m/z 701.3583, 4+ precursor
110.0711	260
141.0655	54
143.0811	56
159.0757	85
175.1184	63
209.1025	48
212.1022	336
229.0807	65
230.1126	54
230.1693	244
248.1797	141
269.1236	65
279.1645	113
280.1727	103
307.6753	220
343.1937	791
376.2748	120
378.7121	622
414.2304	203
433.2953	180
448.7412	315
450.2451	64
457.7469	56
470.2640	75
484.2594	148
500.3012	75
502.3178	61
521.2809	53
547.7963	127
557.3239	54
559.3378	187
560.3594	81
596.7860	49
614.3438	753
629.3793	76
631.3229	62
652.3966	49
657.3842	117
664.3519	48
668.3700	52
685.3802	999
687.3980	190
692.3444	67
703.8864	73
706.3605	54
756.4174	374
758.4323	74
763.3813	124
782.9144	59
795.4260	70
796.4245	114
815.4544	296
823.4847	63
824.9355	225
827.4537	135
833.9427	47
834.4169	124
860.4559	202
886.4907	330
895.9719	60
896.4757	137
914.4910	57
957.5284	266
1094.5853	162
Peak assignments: y1 +K(+229.16) = 376.27 | y2 +G = 433.30 | y11++ = 596.79 | b4 = 500.30 | b5 +G = 557.32 | b6 +G = 614.34 | b7 +A = 685.38 | b8 +A = 756.42 | b9 +A = 827.45 | b10 +S = 914.49 | y3-H3PO4 = 502.32 | y4-H3PO4 = 559.34 | y4-H3PO4++ = 280.17 | y6-H3PO4 = 687.40 | y7-H3PO4 = 758.43 | y8-H3PO4 = 815.45 | y9-H3PO4 = 886.49 | y10-H3PO4 = 957.53 | y11-H3PO4 = 1094.59 | y11-H3PO4++ = 547.80 | y14-H3PO4++ = 668.37 | y15-H3PO4++ = 703.89 | y18-H3PO4++ = 796.42 | y19-H3PO4++ = 824.94 | y20-H3PO4++ = 860.46 | y21-H3PO4++ = 895.97 | b10-H2O = 896.48 | a7 = 657.38 | internal AS-H2O = 141.07 | internal AA = 143.08 | internal AS = 159.08 | internal HA = 209.10 | internal AAS-H2O = 212.10 | internal AAS = 230.11 | immonium H = 110.07 | intact tag = 230.17
Ranking:
1. (+229.16)-AAGAGGAAASAAGGGAAAGLHAAGAGAGS(+79.97)GK(+229.16) (confidence 99%)
Modified residues: a TMT 6/10/11-plex tag on the N-terminus, phosphorylation on S29 and a TMT 6/10/11-plex tag on K31 | Precursor mass error: +2.3 ppm | Explained intensity: 63% | Backbone bonds with an ion: 10 of 30 | Protein's organism: Chlamydomonas reinhardtii | Precursor neutral mass: 2801.404 Da

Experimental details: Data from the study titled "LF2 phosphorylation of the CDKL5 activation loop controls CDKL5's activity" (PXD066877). The sample comes from Chlamydomonas reinhardtii. Flagella proteins separated by SDS-PAGE, in-gel trypsin digestion, TMT 6-plex labelling, high-pH reversed-phase fractionation (8 fractions) or Fe-NTA phosphopeptide enrichment; nanoLC C18 on Q Exactive Plus or Orbitrap Fusion. Experimental condition: method: TMT 6-plex, Q Exactive Plus. The digesting enzyme was trypsin. The data were collected using HCD fragmentation.